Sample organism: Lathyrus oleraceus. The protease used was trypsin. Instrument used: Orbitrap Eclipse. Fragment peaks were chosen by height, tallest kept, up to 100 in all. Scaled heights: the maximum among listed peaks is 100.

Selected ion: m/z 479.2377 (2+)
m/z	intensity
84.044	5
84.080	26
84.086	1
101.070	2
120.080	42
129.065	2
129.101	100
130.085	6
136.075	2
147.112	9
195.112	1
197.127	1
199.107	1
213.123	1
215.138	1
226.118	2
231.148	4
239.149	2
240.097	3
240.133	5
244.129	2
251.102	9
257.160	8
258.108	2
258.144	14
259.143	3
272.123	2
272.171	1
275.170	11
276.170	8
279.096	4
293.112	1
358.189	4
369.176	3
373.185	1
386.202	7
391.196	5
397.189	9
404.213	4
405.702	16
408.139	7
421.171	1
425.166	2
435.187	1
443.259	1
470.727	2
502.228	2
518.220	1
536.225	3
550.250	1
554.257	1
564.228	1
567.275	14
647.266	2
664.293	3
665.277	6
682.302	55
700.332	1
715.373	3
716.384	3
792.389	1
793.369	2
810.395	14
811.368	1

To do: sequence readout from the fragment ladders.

A neutral mass of 956.461 Da follows from the precursor at m/z 479.2377 with charge 2+.

y series, read from the C-terminus, starting from water plus a proton (19.018):
y1 147.112: +128.094 = K
y2 275.170: +128.058 = Q
y3 404.213: +129.043 = E
y4 567.275: +163.062 = Y
y5 682.302: +115.027 = D
y6 810.395: +128.093 = K
Last y ion to whole peptide (MH+): 147.07 = F

The b series is read from the N-terminus and starts from a proton (1.007):
b2 276.170: +275.163 = possibly F + K (order not shown)
b3 391.196: +115.026 = D
b4 554.257: +163.061 = Y
Step from the final b ion to the whole peptide (MH+ - H2O): 385.20 = an unresolved gap

Peptide matched to the spectrum: FKDYEQK, computed mass 956.460 Da.

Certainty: 99%
Annotated peaks: 84.044 = Imm-E-H2O, 84.080 = Imm-K-NH3, 101.070 = Imm-Q, 120.080 = Imm-F, 129.101 = y(1)-H2O, 130.085 = y(1)-NH3, 136.075 = Imm-Y, 147.112 = y(1), 240.097 = EQ-H2O internal, 244.129 = KD internal, 251.102 = DY-CO internal, 257.160 = y(2)-H2O, 258.108 = EQ internal, 258.144 = y(2)-NH3, 259.143 = b(2)-NH3, 275.170 = y(2), 276.170 = b(2), 279.096 = DY internal, 293.112 = YE internal, 373.185 = b(3)-H2O, 386.202 = y(3)-H2O, 391.196 = b(3), 397.189 = y(6)-NH3 2+, 404.213 = y(3), 405.702 = y(6) 2+, 408.139 = DYE internal, 421.171 = YEQ internal, 470.727 = prec-NH3 2+, 550.250 = y(4)-NH3, 554.257 = b(4), 567.275 = y(4), 664.293 = y(5)-H2O, 665.277 = y(5)-NH3, 682.302 = y(5), 792.389 = y(6)-H2O, 793.369 = y(6)-NH3, 810.395 = y(6)